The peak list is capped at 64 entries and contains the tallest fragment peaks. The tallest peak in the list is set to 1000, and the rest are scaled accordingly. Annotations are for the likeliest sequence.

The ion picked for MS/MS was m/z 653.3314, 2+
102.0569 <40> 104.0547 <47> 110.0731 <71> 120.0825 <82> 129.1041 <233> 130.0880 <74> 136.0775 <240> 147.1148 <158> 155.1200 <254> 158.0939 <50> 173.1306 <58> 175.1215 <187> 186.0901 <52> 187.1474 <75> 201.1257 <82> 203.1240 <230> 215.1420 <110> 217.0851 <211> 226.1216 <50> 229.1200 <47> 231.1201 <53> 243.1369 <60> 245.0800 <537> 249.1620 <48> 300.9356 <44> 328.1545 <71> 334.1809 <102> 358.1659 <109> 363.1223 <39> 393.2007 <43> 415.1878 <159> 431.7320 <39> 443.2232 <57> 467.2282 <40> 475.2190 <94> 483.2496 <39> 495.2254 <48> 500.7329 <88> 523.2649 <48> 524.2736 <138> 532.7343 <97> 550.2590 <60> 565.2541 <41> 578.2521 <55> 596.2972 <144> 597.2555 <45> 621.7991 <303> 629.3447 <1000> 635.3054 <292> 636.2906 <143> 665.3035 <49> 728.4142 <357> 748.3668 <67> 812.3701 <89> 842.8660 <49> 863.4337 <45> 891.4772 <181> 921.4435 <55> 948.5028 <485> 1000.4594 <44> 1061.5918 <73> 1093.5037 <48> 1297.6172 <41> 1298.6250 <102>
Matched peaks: y1 175.1215, y6 629.3447, y7 728.4142, y8 891.4772, y9 948.5028, y10 1061.5918, b2 245.0800, b3 358.1659, b4 415.1878, b5 578.2521, y1-NH3 158.0939, a2 217.0851, a5 550.2590, int(EL-CO) 215.1420, int(EL) 243.1369, int(LGY) 334.1809, E immonium 102.0569, Y immonium 136.0775
Top candidate: DELGYVPNTAAR, probability 0.99
Elemental formula: C56H88N16O20 | Explained intensity: 50% | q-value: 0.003 | Source protein: Ribose operon repressor (C122C_1143, A0ABM9UZR5) | Protein positions: 44-55 | Species: Leuconostoc gasicomitatum | Order not shown by the fragments: D1-E2, P7-A11

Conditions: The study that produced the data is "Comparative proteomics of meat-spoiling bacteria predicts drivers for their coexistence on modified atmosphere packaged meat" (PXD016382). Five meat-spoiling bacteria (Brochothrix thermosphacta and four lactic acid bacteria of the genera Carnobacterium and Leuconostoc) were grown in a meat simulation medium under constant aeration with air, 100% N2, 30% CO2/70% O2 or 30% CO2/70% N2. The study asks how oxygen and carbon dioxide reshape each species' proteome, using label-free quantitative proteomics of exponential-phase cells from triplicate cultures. Sample details: material: bacterial cells; medium: meat simulation medium; time: exponential growth phase. Protease: trypsin. Spectra from Q Exactive HF-X, fragmentation method HCD.